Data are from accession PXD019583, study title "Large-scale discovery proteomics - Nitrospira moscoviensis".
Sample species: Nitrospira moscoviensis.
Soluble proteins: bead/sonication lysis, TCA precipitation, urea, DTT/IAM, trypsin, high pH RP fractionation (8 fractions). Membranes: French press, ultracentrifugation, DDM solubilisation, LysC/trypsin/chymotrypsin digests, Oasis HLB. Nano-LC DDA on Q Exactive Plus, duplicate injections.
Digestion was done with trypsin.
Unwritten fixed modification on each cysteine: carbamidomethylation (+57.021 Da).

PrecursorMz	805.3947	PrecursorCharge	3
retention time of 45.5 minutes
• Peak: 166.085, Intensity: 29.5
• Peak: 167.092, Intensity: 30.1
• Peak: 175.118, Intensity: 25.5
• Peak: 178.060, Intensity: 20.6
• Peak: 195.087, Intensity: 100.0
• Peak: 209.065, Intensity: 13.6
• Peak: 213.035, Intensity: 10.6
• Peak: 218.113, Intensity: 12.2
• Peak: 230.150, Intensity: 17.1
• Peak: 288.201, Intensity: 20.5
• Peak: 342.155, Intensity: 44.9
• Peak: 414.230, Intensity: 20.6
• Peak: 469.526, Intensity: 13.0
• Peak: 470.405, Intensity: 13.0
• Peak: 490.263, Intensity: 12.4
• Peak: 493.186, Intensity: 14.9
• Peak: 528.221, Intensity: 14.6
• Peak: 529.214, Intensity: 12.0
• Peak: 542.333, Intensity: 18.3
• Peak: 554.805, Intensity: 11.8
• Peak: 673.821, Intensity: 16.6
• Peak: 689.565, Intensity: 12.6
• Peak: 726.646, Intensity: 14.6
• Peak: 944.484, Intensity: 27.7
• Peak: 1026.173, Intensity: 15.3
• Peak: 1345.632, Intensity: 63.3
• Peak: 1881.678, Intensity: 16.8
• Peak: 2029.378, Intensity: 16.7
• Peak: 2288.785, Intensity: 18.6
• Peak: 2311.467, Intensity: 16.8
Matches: {"GHFADPSTKKPEGGTLGAELMDR": "60%", "something else": "40%"}
Peak assignments:
175.118,y(1)
1345.632,y(13)
195.087,b(2)
342.155,b(3)
528.221,b(5)
167.092,a(2)
230.150,internal TK